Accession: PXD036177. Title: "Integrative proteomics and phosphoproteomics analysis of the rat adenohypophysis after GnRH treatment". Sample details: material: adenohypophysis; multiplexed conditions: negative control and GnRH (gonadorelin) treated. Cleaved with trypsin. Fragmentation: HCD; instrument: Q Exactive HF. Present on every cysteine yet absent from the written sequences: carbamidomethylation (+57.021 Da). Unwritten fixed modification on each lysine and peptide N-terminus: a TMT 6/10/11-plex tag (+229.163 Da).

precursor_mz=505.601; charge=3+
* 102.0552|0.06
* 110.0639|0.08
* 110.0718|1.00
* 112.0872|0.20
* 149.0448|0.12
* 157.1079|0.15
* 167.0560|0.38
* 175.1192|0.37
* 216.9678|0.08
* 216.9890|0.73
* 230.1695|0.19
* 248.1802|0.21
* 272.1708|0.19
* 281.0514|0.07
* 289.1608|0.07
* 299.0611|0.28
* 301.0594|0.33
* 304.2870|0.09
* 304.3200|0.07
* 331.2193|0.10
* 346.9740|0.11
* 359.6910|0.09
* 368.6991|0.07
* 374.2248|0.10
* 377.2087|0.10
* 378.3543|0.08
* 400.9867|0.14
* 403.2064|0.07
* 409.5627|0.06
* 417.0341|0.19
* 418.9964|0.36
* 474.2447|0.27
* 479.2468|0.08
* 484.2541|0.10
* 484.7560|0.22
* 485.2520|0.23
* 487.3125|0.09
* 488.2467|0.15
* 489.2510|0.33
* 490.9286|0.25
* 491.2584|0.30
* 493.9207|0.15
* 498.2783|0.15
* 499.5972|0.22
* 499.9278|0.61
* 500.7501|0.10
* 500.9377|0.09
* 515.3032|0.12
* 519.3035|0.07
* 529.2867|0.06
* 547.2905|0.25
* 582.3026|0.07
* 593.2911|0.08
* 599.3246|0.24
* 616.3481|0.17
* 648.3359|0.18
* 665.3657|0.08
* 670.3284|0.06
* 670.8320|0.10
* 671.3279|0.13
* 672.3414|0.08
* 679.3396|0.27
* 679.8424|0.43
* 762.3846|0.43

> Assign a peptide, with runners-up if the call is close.
#1 TSETNHTSRPR: 99%

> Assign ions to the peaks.
102.0552 E immonium; 110.0718 H immonium; 112.0872 R-NH3 immonium; 157.1079 y1-H2O; 175.1192 y1; 230.1695 cleaved tag; 272.1708 y2; 331.2193 b1; 368.6991 y6-NH3(2+); 377.2087 y6(2+); 484.7560 y8(2+); 498.2783 y4-NH3; 499.5972 p-H2O(3+); 499.9278 p-NH3(3+); 500.7501 b7(2+); 515.3032 y4; 519.3035 a3; 529.2867 b3-H2O; 547.2905 b3; 599.3246 y5-NH3; 616.3481 y5; 648.3359 b4; 670.8320 b10(2+); 671.3279 b10(2+) iso1; 762.3846 b5